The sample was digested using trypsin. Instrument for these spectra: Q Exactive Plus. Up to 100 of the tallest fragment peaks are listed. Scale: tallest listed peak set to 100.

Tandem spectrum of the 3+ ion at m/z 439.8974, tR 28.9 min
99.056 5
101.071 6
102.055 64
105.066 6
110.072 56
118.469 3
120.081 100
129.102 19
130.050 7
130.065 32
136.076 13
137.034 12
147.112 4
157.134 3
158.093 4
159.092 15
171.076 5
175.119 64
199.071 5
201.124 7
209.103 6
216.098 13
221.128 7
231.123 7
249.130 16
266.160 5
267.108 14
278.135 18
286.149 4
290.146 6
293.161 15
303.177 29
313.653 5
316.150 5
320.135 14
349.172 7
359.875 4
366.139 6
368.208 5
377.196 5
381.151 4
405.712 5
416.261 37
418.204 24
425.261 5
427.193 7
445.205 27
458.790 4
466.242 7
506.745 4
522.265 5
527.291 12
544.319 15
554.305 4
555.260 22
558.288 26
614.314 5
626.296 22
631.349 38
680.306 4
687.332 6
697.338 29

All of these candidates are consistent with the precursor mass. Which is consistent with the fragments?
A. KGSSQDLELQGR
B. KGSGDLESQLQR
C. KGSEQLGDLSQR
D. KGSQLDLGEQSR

Option B. b and y ions with a match: 1 for A, 8 for B, 2 for C and 1 for D.

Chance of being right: 99%
Peak labels:
y1: 175.119
y2: 303.177
y3: 416.261
y4: 544.319
y5: 631.349
b5: 445.205
b6: 558.288
b7: 687.332
y1-NH3: 158.093
y2-NH3: 286.149
y4-NH3: 527.291
b5-H2O: 427.193
immonium Q: 101.071
immonium E: 102.055
Likely interfering peptide: KHEAFESDLAAHQDR (4+), giving b2 266.160, y2 290.146, y3 418.204, b4 466.242, y4 555.260, y5 626.296, y6 697.338